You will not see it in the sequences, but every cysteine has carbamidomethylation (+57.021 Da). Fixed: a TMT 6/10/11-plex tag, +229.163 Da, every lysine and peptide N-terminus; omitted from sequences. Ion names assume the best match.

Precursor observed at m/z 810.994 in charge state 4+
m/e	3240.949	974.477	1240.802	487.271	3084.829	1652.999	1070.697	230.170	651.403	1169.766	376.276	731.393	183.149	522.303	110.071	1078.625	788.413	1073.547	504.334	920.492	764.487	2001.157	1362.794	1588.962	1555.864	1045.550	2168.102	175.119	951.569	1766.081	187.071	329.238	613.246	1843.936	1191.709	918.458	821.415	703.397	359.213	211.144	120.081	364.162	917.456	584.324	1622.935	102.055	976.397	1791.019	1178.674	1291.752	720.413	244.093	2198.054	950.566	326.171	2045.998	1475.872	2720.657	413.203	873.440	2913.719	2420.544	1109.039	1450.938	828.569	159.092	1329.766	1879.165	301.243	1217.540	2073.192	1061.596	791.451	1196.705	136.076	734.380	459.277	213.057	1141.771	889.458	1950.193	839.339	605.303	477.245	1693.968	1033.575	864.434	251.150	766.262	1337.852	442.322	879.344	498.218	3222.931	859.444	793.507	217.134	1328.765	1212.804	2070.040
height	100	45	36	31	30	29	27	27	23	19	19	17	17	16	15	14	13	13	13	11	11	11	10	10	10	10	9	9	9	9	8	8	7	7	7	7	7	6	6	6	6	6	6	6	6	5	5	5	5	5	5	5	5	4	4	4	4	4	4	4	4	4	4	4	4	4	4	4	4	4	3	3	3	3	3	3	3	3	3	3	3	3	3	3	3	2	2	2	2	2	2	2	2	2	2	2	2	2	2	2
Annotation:
mz,ion
175.119,y1
522.303,y4
734.380,y6
821.415,y7
1178.674,y8
1291.752,y9
1362.794,y10
1475.872,y11
1588.962,y12
1791.019,y14
2001.157,y16
329.238,b1
828.569,b4
1070.697,b6
1169.766,b7
1240.802,b8
1337.852,b9
1450.938,b10
1652.999,b12
1766.081,b13
1879.165,b14
1950.193,b15
2420.544,b17
301.243,a1
1141.771,a7
1212.804,a8
3240.949,precursor
413.203,PISD internal
102.055,Imm-E
120.081,Imm-F
230.170,intact tag
First choice: VAAKLEVAPISDIIAIKSPDTFVR, probability 0.99
PTMs: only the fixed ones; Calculated monoisotopic mass: 3239.9466 Da; Share of listed intensity explained: 43%; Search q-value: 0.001; Taxon: Homo sapiens

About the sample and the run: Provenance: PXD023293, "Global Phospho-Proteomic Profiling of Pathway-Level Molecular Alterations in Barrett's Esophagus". The biological material was derived from Homo sapiens. The sample was digested using trypsin. Acquired on Q Exactive HF-X. The peak lists were processed by MaxQuant, which moves fragments of known charge to their 1+ m/z.